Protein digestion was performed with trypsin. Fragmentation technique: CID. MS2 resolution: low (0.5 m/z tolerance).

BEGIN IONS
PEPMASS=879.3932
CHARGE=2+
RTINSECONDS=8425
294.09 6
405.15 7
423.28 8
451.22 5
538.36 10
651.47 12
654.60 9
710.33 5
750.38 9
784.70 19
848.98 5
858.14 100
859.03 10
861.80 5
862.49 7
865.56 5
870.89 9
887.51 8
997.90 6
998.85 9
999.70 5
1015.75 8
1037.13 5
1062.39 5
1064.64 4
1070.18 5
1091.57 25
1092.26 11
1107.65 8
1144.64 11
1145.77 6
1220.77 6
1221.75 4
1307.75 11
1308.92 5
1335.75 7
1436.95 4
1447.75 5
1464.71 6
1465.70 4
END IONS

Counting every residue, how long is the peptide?
13 residues.

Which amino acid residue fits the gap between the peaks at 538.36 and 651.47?
gap=113.11; residue=leucine or isoleucine (L/I); residue mass=113.08

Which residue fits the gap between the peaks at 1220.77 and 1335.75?
The interval measures 114.98 and matches aspartate (D), residue mass 115.03.

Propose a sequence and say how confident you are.
(carb)-FMEYEQHVIDEFK 90%

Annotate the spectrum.
y_4 538.36
y_5 651.47
y_6 750.38
y_7 887.51
y_8 1015.75
y_9 1144.64
y_10 1307.75
y_10^2+ 654.60
y_12^2+ 784.70
b_3 451.22
b_8 1107.65
b_9 1220.77
b_10 1335.75
b_11 1464.71
b_11-NH3 1447.75
y_9 iso1 1145.77
b_9 iso1 1221.75
y_10 iso1 1308.92
b_11 iso1 1465.70

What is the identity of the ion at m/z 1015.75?
The ion y_8 accounts for m/z 1015.75: the last 8 residues (QHVIDEFK), charge 1+.

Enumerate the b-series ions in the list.
b3, b8, b9, b10 and b11.